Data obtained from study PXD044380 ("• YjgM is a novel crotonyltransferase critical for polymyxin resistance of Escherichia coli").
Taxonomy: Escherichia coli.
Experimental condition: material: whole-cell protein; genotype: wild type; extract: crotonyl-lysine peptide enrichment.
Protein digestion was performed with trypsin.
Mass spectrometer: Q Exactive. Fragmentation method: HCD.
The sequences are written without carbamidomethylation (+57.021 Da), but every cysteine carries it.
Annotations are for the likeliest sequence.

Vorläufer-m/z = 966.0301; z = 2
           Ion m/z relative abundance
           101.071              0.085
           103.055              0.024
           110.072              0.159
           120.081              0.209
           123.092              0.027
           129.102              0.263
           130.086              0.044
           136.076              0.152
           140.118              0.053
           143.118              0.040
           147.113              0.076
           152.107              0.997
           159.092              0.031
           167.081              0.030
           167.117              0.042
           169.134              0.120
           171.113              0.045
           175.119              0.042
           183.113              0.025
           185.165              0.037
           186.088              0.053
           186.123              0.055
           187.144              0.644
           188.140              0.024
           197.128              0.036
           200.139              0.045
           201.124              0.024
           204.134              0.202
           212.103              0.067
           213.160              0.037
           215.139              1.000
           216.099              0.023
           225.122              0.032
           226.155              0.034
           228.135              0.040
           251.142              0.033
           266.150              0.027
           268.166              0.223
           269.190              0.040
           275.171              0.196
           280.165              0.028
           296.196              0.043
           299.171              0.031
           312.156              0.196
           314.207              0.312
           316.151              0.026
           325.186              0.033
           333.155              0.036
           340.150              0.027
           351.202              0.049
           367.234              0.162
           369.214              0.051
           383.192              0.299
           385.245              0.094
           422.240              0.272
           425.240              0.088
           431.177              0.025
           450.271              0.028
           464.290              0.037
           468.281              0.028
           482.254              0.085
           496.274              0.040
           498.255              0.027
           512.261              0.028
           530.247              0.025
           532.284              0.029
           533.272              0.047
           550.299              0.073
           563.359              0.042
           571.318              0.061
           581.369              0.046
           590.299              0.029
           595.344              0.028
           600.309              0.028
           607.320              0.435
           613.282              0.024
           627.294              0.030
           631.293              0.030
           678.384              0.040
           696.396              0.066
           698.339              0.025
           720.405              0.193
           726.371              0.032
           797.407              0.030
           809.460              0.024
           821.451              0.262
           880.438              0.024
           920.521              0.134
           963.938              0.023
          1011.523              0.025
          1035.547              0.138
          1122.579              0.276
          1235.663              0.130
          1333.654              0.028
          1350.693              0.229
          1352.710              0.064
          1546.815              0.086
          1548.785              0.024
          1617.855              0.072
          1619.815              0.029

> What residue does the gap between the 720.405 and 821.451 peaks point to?
Delta = 101.046; match: threonine (T) (residue mass 101.048).

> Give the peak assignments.
101.071 = Imm-Q, 120.081 = Imm-F, 129.102 = y1-H2O, 130.086 = y1-NH3, 143.118 = int. VA-CO, 147.113 = y1, 171.113 = int. VA, 183.113 = int. LS-H2O, 185.165 = int. LV-CO, 186.088 = int. GQ, 186.123 = y2-H2O, 187.144 = a2, 197.128 = b2-H2O, 201.124 = int. LS, 204.134 = y2, 213.160 = int. LV, 215.139 = b2, 268.166 = int. AK[Crotonyl], 275.171 = y3, 296.196 = b3-H2O, 299.171 = int. LGQ, 312.156 = int. K[Crotonyl]D, 314.207 = b3, 316.151 = int. DLS, 333.155 = int. GQF, 367.234 = b4-H2O, 383.192 = int. AK[Crotonyl]D, 385.245 = b4, 422.240 = y4, 425.240 = int. K[Crotonyl]DL, 431.177 = int. DLSD, 496.274 = int. AK[Crotonyl]DL, 533.272 = y5-NH3, 550.299 = y5, 563.359 = b5-H2O, 581.369 = b5, 590.299 = y6-NH3, 607.320 = y6, 678.384 = b6-H2O, 696.396 = b6, 720.405 = y7, 821.451 = y8, 920.521 = y9, 1035.547 = y10, 1122.579 = y11, 1235.663 = y12, 1333.654 = y13-NH3, 1350.693 = y13, 1546.815 = y14, 1617.855 = y15

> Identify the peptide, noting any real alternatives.
TLVAK[Crotonyl]DLSDVTLGQFAGK
P(correct): 90%